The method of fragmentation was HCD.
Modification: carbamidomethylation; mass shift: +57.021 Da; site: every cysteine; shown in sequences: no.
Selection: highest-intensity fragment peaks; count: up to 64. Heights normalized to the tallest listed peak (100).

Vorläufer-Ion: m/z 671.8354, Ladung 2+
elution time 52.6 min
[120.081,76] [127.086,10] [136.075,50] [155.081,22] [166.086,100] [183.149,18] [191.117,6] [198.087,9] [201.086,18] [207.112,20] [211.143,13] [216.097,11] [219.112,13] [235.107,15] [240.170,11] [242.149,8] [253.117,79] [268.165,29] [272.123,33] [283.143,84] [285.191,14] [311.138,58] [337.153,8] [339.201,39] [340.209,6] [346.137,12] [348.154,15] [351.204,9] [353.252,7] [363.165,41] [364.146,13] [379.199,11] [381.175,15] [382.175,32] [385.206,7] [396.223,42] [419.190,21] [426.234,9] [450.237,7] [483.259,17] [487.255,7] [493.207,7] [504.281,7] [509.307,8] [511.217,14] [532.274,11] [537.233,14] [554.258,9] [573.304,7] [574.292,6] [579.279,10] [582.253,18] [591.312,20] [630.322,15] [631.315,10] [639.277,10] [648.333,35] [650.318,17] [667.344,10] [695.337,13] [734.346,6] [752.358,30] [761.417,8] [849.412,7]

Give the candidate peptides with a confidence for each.
YFAEALGPLQSF
P(correct): 0.99

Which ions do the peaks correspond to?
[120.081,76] [Imm-F] [127.086,10] [internal GP-CO] [136.075,50] [Imm-Y] [155.081,22] [internal GP] [166.086,100] [y1] [183.149,18] [internal PL-CO] [191.117,6] [internal FA-CO] [198.087,9] [internal QS-H2O] [201.086,18] [internal AE] [207.112,20] [?] [211.143,13] [internal PL] [216.097,11] [internal QS] [219.112,13] [internal FA] [235.107,15] [y2-H2O] [240.170,11] [?] [242.149,8] [internal LQ] [253.117,79] [y2] [268.165,29] [internal LGP] [272.123,33] [internal AEA] [283.143,84] [a2] [285.191,14] [?] [311.138,58] [b2] [337.153,8] [?] [339.201,39] [internal PLQ] [340.209,6] [?] [346.137,12] [?] [348.154,15] [internal FAE] [351.204,9] [?] [353.252,7] [?] [363.165,41] [y3-H2O] [364.146,13] [y3-NH3] [379.199,11] [?] [381.175,15] [y3] [382.175,32] [b3] [385.206,7] [internal AEAL] [396.223,42] [internal GPLQ] [419.190,21] [internal FAEA] [426.234,9] [internal PLQS] [450.237,7] [?] [483.259,17] [?] [487.255,7] [?] [493.207,7] [b4-H2O] [504.281,7] [?] [509.307,8] [?] [511.217,14] [b4] [532.274,11] [?] [537.233,14] [?] [554.258,9] [a5] [573.304,7] [y5-H2O] [574.292,6] [?] [579.279,10] [?] [582.253,18] [b5] [591.312,20] [y5] [630.322,15] [y6-H2O] [631.315,10] [?] [639.277,10] [?] [648.333,35] [y6] [650.318,17] [?] [667.344,10] [a6] [695.337,13] [b6] [734.346,6] [b7-H2O] [752.358,30] [b7] [761.417,8] [y7] [849.412,7] [b8]